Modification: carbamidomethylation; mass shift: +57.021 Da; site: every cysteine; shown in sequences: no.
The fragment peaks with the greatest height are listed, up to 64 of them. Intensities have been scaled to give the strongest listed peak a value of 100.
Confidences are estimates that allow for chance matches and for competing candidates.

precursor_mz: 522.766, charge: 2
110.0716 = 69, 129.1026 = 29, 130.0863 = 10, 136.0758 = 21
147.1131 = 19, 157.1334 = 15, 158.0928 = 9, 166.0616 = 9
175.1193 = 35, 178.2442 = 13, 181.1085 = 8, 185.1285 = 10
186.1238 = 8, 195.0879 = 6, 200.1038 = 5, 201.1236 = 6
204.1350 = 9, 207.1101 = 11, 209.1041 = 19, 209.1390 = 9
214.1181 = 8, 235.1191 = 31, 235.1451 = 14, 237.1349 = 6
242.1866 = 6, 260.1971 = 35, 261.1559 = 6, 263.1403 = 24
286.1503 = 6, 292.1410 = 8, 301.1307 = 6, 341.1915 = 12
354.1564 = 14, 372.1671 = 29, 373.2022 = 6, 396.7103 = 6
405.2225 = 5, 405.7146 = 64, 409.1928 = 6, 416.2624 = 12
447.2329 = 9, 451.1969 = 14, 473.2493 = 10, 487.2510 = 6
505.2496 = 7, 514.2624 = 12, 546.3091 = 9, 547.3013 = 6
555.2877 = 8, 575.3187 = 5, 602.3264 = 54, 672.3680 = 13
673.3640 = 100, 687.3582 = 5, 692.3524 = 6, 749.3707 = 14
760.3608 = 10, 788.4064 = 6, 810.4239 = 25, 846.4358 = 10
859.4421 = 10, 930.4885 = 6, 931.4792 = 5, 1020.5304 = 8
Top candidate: AYHAGELGAR [high, 99%]
Mods: none
Molecular formula: C45H69N15O14
Explained intensity: 50%
Bond coverage: 6 of 9
Precursor neutral mass: 1043.517 Da
Annotated peaks: 175.1193 [y(1)], 416.2624 [y(4)], 602.3264 [y(6)], 673.3640 [y(7)], 810.4239 [y(8)], 405.7146 [y(8)++], 487.2510 [y(9)++], 372.1671 [b(3)], 158.0928 [y(1)-NH3], 286.1503 [y(3)-NH3], 396.7103 [y(8)-H2O++], 354.1564 [b(3)-H2O], 207.1101 [a(2)], 181.1085 [int(HA-CO)], 209.1041 [int(HA)], 301.1307 [int(YH)], 110.0716 [H immonium], 136.0758 [Y immonium]

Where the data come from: The sample was prepared from Moorella thermoacetica ATCC 39073. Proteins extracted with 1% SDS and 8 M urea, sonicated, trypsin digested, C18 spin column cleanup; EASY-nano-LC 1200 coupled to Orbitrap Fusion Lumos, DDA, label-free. Experimental condition: strain: ATCC 39073. Proteolysis: trypsin. Instrument: Orbitrap Fusion Lumos; fragmentation: HCD.